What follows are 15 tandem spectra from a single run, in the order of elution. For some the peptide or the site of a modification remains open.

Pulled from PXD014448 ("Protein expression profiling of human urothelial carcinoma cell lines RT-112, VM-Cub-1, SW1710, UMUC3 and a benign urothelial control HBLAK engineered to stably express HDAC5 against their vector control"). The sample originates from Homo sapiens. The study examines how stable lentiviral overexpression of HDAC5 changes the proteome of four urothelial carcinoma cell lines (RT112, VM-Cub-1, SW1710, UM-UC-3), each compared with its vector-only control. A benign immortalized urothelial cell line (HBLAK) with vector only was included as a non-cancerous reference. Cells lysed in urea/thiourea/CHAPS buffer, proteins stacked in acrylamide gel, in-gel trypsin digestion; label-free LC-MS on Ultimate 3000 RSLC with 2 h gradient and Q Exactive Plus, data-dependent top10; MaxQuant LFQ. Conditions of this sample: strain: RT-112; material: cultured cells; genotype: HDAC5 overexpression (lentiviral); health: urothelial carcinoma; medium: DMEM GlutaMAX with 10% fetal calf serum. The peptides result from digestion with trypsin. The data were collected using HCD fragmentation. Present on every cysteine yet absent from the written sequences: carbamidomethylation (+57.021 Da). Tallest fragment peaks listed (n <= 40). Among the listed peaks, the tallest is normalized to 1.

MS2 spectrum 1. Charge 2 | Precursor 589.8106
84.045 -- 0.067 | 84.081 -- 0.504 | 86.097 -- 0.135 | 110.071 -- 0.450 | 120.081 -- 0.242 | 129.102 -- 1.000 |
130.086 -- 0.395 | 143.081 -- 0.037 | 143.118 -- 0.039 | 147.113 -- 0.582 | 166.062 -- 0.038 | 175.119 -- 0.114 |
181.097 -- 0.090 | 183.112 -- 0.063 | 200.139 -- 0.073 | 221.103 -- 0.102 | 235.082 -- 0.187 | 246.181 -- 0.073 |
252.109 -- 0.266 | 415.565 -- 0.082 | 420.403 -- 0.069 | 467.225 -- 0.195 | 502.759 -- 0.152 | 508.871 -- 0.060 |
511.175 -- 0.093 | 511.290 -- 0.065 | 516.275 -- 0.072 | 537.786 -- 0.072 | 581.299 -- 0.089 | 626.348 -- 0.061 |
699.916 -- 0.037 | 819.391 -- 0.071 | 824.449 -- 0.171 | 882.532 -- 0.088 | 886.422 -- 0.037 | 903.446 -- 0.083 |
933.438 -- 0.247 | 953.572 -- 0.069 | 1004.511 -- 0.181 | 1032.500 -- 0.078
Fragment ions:
129.102	y1-H2O
147.113	y1
84.081	K-NH3 immonium
130.086	y1-NH3
933.438	b7
120.081	F immonium
467.225	b7^2
1004.511	a8
581.299	p-NH3^2
903.446	y7
1032.500	b8
246.181	y2
516.275	y8^2
819.391	b6
84.045	E-H2O immonium
886.422	y7-NH3
Candidate sequences: {"FKEREENVK": "99%"}
Bond coverage: 5 of 8

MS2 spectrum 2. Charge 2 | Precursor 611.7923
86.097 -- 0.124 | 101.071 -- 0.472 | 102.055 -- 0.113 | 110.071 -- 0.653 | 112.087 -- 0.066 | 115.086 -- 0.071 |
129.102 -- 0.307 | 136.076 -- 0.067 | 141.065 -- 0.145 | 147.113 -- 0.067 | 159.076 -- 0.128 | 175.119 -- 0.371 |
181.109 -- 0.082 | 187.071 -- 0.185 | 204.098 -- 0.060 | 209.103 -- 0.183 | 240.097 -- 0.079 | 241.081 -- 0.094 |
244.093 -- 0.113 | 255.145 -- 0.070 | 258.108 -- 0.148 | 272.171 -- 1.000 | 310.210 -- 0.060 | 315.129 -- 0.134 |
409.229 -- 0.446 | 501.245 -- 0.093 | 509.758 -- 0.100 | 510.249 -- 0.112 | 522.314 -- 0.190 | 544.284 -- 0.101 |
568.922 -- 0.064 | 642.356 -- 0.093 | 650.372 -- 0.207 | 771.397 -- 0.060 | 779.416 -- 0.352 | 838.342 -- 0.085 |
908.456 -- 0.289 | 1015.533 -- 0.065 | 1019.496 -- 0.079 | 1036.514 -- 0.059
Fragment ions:
272.171	y2
110.071	H immonium
101.071	Q immonium
409.229	y3
175.119	y1
779.416	y6
908.456	y7
650.372	y5
522.314	y4
187.071	b2
258.108	internal QE
315.129	b3
159.076	a2
86.097	L/I immonium
244.093	internal DQ
102.055	E immonium
510.249	y8-NH3^2
509.758	y8-H2O^2
240.097	internal QE-H2O
1019.496	y8-NH3
255.145	y2-NH3
112.087	R-NH3 immonium
1036.514	y8
Candidate sequences: {"ADQEEQIHPR": "99%"}
Bond coverage: 8 of 9
Source protein: LIM domain and actin-binding protein 1 (LIMA1, Q9UHB6)

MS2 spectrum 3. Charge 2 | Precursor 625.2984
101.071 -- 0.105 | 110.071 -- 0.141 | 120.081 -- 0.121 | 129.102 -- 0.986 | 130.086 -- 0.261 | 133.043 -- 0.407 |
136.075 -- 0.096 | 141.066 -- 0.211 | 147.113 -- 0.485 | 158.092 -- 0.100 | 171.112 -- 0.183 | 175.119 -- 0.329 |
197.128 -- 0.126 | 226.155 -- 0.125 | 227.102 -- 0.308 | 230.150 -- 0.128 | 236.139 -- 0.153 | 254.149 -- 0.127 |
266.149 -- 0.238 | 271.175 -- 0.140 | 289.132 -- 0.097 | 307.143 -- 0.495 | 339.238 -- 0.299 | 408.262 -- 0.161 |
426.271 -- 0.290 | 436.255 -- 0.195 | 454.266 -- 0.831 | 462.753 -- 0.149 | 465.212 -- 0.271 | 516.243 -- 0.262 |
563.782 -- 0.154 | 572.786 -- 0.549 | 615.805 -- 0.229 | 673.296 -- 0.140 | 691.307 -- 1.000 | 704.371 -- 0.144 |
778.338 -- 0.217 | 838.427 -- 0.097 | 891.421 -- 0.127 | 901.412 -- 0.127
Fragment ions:
133.043	C(cam) immonium
175.119	y1
141.066	b2-H2O
101.071	Q immonium
158.092	y1-NH3
289.132	y2-NH3
Candidate sequences: {"TGRQVNCQMR": "60%"}

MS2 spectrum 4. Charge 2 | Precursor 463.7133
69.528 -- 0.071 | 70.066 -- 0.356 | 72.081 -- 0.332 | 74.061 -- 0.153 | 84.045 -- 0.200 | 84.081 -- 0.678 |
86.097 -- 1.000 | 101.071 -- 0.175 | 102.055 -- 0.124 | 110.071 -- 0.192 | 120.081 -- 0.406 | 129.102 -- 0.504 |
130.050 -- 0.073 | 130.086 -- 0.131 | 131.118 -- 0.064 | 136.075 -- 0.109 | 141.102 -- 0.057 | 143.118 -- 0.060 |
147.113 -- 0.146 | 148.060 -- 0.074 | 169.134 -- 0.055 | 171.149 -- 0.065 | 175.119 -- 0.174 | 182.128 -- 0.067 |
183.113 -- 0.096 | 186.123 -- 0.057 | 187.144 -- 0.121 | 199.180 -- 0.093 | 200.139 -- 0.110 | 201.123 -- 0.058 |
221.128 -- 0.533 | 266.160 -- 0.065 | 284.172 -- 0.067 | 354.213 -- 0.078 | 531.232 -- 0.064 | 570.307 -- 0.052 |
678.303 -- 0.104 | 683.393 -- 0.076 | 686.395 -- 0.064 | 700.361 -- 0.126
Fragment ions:
84.081	K-NH3 immonium
221.128	a2
129.102	y1-H2O
120.081	F immonium
110.071	H immonium
74.061	a1
147.113	y1
130.086	y1-NH3
678.303	y5
284.172	y2
266.160	y2-H2O
531.232	y4
Candidate sequences: {"TFFSCHK": "99%"}
Bond coverage: 4 of 6
Source protein: Retinoid-inducible serine carboxypeptidase (SCPEP1, Q9HB40)

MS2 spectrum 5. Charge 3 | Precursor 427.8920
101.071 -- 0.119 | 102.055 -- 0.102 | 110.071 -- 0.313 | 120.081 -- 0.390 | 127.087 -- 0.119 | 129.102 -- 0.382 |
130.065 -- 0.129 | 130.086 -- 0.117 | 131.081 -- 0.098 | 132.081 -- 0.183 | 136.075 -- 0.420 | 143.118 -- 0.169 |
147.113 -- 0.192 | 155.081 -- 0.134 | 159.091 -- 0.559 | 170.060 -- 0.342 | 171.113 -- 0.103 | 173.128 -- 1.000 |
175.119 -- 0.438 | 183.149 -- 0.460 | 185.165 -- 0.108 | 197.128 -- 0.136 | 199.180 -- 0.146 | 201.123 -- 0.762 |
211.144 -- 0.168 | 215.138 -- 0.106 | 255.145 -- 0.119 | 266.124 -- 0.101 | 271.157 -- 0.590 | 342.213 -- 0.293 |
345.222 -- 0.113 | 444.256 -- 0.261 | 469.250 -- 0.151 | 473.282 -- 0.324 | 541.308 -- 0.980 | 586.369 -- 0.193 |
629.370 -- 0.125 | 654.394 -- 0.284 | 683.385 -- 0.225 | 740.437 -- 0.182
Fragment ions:
159.091	W immonium
129.102	y1-H2O
110.071	H immonium
683.385	y6
147.113	y1
469.250	y4
101.071	Q immonium
130.086	y1-NH3
Candidate sequences: {"WSDPITLHQGK": "90%"}
Bond coverage: 3 of 10
Source protein: Isoform 3 of Uroplakin-3b (UPK3B, Q9BT76-3)
Probable co-eluting peptide: LGPLQVAR, charge 2, m/z 427.27; its peaks: b2 171.113, y1 175.119, y3 345.222, y4 473.282, y5 586.369, y7 740.437

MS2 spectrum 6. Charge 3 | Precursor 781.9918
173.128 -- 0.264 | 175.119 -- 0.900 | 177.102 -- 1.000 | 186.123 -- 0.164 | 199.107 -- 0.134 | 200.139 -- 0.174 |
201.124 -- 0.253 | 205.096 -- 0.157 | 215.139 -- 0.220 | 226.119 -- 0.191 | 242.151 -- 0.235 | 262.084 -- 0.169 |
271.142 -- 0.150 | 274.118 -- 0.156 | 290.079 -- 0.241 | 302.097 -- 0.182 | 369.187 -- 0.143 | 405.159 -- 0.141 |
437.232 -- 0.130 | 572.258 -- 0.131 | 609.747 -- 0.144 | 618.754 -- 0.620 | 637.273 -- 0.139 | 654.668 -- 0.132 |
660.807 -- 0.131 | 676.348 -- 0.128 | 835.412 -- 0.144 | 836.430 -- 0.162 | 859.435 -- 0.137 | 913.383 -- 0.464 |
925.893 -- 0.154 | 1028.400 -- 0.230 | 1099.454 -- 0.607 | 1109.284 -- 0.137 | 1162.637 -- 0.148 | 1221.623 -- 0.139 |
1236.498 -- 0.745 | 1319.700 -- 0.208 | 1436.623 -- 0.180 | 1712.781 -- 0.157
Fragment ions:
177.102	a2
175.119	y1
1236.498	y10
618.754	y10^2
1099.454	y9
913.383	y7
173.128	internal IS-CO
201.124	internal IS
290.079	internal CE
1028.400	y8
302.097	internal EGD
1436.623	y12
262.084	internal TC
205.096	b2
925.893	y16^2
609.747	y10-H2O^2
405.159	y3-NH3
637.273	y5
Candidate sequences: {"GFCEGDEISIHADFENTCSR": "90%"}
Bond coverage: 9 of 19
Source protein: Thioredoxin-interacting protein (TXNIP, Q9H3M7)

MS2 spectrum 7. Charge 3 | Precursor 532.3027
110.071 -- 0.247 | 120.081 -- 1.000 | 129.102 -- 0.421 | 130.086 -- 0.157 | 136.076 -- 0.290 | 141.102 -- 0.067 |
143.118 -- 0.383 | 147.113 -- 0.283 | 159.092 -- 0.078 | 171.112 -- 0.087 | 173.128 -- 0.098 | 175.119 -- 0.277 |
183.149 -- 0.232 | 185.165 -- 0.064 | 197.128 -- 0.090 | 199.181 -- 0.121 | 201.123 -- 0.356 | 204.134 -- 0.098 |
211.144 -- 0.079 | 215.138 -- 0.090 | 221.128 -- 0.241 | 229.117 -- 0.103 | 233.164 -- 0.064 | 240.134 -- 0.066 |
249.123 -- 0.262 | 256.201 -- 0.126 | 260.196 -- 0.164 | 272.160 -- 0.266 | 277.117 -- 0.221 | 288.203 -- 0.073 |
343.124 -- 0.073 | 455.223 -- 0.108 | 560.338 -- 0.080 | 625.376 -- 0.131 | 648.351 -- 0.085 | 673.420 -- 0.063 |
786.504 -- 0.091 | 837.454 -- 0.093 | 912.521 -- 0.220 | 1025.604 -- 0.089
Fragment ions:
175.119	y1
110.071	H immonium
912.521	y8
625.376	y5
455.223	b5-H2O
1025.604	y9
343.124	b4-NH3
288.203	y2
Candidate sequences: {"QSGSLPLSSLTHVLR": "90%"}
Bond coverage: 5 of 14
Source protein: Origin recognition complex subunit 2 (ORC2, Q13416)

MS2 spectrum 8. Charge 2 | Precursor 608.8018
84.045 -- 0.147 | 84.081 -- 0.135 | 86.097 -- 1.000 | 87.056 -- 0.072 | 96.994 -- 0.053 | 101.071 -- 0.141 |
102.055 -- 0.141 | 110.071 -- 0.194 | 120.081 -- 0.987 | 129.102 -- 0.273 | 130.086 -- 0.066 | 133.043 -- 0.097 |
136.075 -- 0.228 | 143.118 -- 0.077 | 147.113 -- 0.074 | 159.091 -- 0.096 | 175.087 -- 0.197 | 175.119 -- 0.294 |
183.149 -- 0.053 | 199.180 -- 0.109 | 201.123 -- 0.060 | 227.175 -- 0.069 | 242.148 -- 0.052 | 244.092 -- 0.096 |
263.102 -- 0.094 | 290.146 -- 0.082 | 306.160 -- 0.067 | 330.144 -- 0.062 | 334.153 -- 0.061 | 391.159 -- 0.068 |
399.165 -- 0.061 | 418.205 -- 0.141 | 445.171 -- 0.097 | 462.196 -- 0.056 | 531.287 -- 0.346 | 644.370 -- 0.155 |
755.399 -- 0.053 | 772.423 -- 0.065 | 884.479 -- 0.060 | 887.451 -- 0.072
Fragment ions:
86.097	L/I immonium
120.081	F immonium
531.287	y4
175.119	y1
644.370	y5
84.045	a1
418.205	y3
101.071	Q immonium
199.180	internal IL-CO
445.171	b4
244.092	internal DQ
263.102	internal FD
290.146	y2
887.451	y7
227.175	internal IL
391.159	internal FDQ
772.423	y6
330.144	b3
462.196	internal AFDQ
755.399	y6-NH3
242.148	internal QI
Candidate sequences: {"(-17.03)-QAFDQILQDR": "99%"}
Bond coverage: 7 of 9
Source protein: Integrin alpha-2 (ITGA2, P17301)

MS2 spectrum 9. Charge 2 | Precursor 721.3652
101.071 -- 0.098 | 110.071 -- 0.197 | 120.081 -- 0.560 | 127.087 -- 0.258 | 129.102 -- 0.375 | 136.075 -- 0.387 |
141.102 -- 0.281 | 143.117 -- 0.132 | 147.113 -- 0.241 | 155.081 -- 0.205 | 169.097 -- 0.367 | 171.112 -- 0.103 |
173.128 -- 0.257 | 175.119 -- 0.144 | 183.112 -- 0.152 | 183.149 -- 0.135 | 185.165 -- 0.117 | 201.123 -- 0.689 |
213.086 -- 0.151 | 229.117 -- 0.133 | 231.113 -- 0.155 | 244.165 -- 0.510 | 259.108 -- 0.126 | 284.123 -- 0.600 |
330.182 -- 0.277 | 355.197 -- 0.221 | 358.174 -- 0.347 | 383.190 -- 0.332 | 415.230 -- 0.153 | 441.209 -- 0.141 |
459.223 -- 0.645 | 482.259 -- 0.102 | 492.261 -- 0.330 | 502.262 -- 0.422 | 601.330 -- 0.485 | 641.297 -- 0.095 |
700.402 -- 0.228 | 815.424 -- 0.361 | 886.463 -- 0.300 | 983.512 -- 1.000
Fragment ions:
983.512	y10
201.123	internal VT
459.223	b4
284.123	internal PAD
120.081	F immonium
244.165	y2
601.330	y6
502.262	y5
129.102	y1-H2O
169.097	internal PA
815.424	y8
358.174	b3
383.190	internal PADV
492.261	y10^2
886.463	y9
141.102	internal PA-CO
330.182	a3
173.128	internal VT-CO
147.113	y1
700.402	y7
231.113	a2
415.230	y4
183.112	internal VT-H2O
441.209	b4-H2O
259.108	b2
482.259	internal PADVV
101.071	Q immonium
Candidate sequences: {"(-17.03)-QFVTPADVVSGNPK": "90%"}
Bond coverage: 11 of 13

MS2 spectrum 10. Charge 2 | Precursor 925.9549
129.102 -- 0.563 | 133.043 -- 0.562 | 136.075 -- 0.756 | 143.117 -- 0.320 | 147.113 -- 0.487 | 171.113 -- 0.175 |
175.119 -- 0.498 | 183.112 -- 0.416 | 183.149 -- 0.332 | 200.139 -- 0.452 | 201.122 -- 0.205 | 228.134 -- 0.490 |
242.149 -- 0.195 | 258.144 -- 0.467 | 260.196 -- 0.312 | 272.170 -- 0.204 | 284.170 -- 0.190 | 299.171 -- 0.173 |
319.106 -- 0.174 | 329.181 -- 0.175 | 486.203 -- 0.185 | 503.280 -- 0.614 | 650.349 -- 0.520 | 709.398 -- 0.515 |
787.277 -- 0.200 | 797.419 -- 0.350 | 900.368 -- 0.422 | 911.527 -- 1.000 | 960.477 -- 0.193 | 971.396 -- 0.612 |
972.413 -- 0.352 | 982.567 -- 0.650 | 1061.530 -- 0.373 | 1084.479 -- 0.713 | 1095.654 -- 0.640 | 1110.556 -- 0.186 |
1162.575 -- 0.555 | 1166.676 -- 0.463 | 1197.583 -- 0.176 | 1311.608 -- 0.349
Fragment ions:
136.075	Y immonium
503.280	y5
129.102	y1-H2O
133.043	C(cam) immonium
1162.575	y10
650.349	y6
147.113	y1
258.144	b3
1061.530	y9
797.419	y7
260.196	y2
960.477	y8
319.106	internal CSA
Candidate sequences: {"SGLCSALTTYFFGADLK": "99%"}
Bond coverage: 9 of 16
Source protein: Calcium uptake protein 1, mitochondrial (MICU1, Q9BPX6)

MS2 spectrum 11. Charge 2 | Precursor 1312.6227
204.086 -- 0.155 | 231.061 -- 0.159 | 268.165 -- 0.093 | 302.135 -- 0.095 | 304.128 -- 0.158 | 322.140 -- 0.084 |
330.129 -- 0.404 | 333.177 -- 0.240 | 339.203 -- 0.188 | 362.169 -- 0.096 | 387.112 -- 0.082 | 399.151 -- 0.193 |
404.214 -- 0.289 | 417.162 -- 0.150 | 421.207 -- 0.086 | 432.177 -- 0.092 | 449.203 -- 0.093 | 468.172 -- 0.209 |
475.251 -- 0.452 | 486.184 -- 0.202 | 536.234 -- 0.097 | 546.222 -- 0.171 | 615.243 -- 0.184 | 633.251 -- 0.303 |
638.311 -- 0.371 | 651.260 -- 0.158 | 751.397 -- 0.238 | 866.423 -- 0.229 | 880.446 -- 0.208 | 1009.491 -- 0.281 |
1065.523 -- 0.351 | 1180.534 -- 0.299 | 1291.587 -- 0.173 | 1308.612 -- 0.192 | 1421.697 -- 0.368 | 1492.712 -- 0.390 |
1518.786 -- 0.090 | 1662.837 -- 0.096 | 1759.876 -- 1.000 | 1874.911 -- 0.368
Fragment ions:
1759.876	y17
475.251	y5
330.129	b3
1492.712	y14
638.311	y6
1421.697	y13
1874.911	y18
1065.523	y10
633.251	b6-H2O
1180.534	y11
404.214	y4
333.177	y3
751.397	y7
866.423	y8
880.446	y17^2
486.184	b5-H2O
399.151	b4-H2O
1308.612	y12
339.203	internal PGLA
1291.587	y12-NH3
231.061	b2
304.128	internal SSF-H2O
651.260	b6
417.162	b4
362.169	internal FVD
1662.837	y16
302.135	a3
449.203	internal SFVD
268.165	internal PGL
421.207	internal VSSF
322.140	internal SSF
Candidate sequences: {"DDVSSFVDPGLALQDAQDLYAAGEK": "99%"}
Bond coverage: 18 of 24
Source protein: Annexin A8 (ANXA8, P13928)

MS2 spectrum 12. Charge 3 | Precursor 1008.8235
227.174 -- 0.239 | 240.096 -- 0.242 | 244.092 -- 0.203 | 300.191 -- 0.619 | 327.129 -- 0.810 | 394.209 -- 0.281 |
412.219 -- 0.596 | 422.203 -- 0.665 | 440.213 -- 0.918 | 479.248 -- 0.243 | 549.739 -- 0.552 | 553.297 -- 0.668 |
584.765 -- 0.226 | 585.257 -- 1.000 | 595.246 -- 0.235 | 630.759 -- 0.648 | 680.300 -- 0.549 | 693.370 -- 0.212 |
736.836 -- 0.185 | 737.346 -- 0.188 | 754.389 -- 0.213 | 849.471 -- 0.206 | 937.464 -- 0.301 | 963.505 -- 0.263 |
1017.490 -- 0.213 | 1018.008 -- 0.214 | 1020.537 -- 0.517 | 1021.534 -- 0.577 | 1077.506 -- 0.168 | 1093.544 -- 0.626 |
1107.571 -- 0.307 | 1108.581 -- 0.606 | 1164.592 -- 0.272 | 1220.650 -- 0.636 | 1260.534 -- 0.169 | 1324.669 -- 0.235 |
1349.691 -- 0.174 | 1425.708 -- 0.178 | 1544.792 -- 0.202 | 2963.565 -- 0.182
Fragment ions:
440.213	b4
327.129	b3
553.297	b5
422.203	b4-H2O
1220.650	y13
412.219	a4
963.505	y10
479.248	y5
240.096	b2
693.370	y7
849.471	y9
1349.691	y14
Candidate sequences: {"(-17.03)-QQSLILSYAEDETDVEGTVNGVTLTSSGK": "90%"}
Bond coverage: 10 of 28

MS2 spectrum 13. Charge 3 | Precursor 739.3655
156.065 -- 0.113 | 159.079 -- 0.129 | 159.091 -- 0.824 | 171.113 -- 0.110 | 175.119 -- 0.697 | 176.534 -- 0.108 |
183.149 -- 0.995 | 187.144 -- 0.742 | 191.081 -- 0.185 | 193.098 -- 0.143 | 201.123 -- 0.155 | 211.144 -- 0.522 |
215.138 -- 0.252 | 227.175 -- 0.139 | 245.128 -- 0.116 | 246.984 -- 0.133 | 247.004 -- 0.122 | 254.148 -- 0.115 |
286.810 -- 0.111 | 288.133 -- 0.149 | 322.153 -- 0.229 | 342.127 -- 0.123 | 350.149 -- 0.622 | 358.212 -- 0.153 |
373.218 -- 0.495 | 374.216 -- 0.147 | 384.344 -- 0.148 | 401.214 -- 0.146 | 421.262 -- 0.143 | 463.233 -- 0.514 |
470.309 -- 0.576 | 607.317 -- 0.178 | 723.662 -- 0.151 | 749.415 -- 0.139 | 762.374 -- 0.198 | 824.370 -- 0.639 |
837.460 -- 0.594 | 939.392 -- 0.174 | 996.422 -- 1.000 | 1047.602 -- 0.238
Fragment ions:
996.422	y9
183.149	internal LP-CO
159.091	W immonium
175.119	y1
824.370	y7
350.149	b2
211.144	internal LP
463.233	b3
373.218	y3
322.153	a2
607.317	y5
939.392	y8
201.123	internal SL
358.212	internal PIF
227.175	internal LL
245.128	internal FP
171.113	internal LG
Candidate sequences: {"YWLLPIFSSLGDGCSFPTR": "90%"}
Bond coverage: 8 of 18
Source protein: Palmitoyltransferase ZDHHC20 (ZDHHC20, Q5W0Z9)

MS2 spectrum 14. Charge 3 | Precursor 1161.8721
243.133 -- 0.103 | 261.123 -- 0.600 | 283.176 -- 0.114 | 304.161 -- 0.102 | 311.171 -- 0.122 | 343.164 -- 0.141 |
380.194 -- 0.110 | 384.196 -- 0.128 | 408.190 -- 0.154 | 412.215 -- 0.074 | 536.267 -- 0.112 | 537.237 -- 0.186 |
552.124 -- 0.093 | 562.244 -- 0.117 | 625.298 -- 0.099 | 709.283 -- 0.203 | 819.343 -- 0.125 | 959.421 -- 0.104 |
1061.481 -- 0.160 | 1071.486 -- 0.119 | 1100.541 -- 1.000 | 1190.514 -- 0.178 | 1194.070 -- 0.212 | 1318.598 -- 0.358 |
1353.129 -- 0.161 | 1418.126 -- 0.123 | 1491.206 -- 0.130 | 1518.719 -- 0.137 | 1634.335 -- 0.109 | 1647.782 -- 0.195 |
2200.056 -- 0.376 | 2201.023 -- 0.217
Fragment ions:
1100.541	y18^2
261.123	internal PY
2200.056	y18
1318.598	y10
709.283	internal PYFEGD
1647.782	y13
537.237	internal PYFE
1190.514	y9
1353.129	y22^2
1061.481	y8
408.190	internal PYF
1518.719	y12
1491.206	y24^2
819.343	y6
311.171	internal PNV
562.244	y4
243.133	b2
304.161	y2
Candidate sequences: {"ELPYFEGDFWPNVLEESIKELEQEEEER": "90%"}
Bond coverage: 12 of 27

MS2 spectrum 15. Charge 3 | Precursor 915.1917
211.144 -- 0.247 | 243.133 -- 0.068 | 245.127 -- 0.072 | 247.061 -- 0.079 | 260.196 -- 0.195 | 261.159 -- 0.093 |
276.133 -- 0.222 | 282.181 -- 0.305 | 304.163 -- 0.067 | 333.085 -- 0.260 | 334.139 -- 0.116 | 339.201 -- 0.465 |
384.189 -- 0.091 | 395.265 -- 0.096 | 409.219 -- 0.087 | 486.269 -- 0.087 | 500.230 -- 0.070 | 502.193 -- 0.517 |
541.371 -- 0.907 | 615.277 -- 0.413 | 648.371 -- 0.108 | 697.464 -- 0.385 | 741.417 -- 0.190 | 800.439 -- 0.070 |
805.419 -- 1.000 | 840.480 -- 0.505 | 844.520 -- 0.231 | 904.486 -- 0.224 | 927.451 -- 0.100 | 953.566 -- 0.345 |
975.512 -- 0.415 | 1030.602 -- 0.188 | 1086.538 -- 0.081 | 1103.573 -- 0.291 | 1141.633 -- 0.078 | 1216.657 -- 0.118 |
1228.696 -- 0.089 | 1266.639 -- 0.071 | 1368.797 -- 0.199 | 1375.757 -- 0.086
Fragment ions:
541.371	y5
840.480	b8
339.201	internal PLQ
697.464	y7
953.566	b9
282.181	internal PAI
844.520	y8
1368.797	y12
260.196	y2
741.417	b7
1030.602	y9
395.265	internal PAIL
1228.696	b11
486.269	internal QFPL
1375.757	b12
1141.633	y10-NH3
304.163	internal FGV
Candidate sequences: {"KLEAADLVIFQFPLQWFGVPAILK": "90%"}
Bond coverage: 10 of 23
Source protein: NAD(P)H dehydrogenase [quinone] 1 (NQO1, P15559)